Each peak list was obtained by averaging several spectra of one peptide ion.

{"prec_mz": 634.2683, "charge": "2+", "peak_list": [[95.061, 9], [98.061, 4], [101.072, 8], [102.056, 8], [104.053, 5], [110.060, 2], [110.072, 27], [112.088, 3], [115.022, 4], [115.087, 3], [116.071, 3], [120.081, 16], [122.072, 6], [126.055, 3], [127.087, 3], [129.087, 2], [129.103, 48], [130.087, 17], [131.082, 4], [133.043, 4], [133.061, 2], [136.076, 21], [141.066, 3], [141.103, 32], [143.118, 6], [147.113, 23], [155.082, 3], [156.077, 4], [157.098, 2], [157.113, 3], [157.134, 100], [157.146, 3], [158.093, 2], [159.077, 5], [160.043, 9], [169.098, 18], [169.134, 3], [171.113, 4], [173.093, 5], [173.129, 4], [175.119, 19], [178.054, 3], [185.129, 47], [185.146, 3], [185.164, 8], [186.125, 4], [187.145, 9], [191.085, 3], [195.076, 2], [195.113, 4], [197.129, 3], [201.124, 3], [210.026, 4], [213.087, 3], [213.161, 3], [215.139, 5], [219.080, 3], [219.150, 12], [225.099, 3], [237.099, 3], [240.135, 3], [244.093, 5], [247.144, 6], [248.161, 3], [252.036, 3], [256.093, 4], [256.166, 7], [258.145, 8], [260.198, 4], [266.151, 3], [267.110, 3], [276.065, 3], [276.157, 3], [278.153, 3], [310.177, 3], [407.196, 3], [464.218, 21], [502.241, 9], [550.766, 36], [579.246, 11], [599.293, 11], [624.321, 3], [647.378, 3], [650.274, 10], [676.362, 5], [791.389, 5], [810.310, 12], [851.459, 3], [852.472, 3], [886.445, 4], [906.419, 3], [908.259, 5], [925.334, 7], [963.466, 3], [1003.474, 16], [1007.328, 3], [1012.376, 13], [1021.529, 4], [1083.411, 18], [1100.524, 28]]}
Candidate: AIASDC[Carbamidomethyl]ADGMT[Formyl]K
Conf.: confident, 99%
PTMs: carbamidomethylation on C6 and formylation on T11; Formula: C49H82N14O21S2; Monoisotopic mass: 1266.5220 Da; Order taken from the database: A1-I2, C6-A7
Assigned peaks:
imm M 104.05
y(1)-H2O 129.10
y(1)-NH3 130.09
imm C(cam) 133.04
y(1) 147.11
a(2) 157.13
b(2) 185.13
ADG internal 244.09
b(3) 256.17
y(2)-H2O 258.15
y(2) 276.16
y(3) 407.20
y(4) 464.22
y(5) 579.25
y(7) 810.31
y(8) 925.33
y(9) 1012.38
y(10) 1083.41

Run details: The sample was prepared from Escherichia coli. The spectra were recorded with HCD fragmentation.